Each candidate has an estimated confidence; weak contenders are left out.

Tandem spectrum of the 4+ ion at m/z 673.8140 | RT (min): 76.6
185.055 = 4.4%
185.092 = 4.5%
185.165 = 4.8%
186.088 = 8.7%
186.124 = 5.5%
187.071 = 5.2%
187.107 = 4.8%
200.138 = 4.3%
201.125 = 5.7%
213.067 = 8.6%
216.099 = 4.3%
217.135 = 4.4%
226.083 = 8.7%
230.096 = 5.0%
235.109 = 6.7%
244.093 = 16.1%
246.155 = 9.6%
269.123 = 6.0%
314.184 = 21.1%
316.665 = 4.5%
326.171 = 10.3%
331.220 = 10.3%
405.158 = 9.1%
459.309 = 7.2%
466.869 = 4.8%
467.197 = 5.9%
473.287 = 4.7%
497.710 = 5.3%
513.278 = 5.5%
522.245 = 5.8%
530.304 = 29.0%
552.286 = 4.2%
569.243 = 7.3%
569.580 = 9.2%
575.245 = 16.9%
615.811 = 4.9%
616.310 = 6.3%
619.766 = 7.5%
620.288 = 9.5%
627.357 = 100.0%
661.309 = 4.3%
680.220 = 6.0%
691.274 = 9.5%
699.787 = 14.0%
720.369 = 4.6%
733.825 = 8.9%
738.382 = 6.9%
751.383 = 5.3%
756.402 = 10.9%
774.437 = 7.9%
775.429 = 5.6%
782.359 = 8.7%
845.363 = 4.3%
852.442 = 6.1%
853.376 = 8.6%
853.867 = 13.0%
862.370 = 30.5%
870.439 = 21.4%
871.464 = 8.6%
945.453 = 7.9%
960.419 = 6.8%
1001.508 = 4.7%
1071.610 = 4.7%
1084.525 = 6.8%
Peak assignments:
246.16  y2 +AR
473.29  y4 +NL
530.30  y5 +G
627.36  y6 +P
314.18  y6^2
756.40  y7 +E
870.44  y8 +N
1084.53  y10 +DV
405.16  b3 +C[+57.0215]PF
680.22  b5 +C[+57.0215]D
699.79  b12^2
466.87  b12^3
862.37  b15^2 +PLD
575.25  b15^3
513.28  y5-NH3
738.38  y7-H2O
852.44  y8-H2O
691.27  b12-NH3^2
853.38  b15-H2O^2
853.87  b15-NH3^2
960.42  b17-NH3^2
230.10  a2
216.10  int. NE-CO
226.08  int. NE-H2O
244.09  int. NE
269.12  int. PGN
326.17  int. DPL
Peptide matches:
- C[+57.0215]PFC[+57.0215]DVGHGRPDPLDVNEPGNLAR, probability 0.90
Modifications: carbamidomethylation on C1 and carbamidomethylation on C4; Elemental formula: C113H174N36O37S2; Backbone bonds with an ion: 11 of 23; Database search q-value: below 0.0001; From protein: Lipoyl synthase (lipA, Q1LSC9); Location: 107-130; Neutral mass: 2691.227 Da

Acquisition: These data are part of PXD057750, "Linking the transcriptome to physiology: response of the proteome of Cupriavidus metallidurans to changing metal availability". Taxon: Cupriavidus metallidurans CH34. Enzyme used for proteolysis: trypsin. Acquisition: HCD on Orbitrap Exploris 480.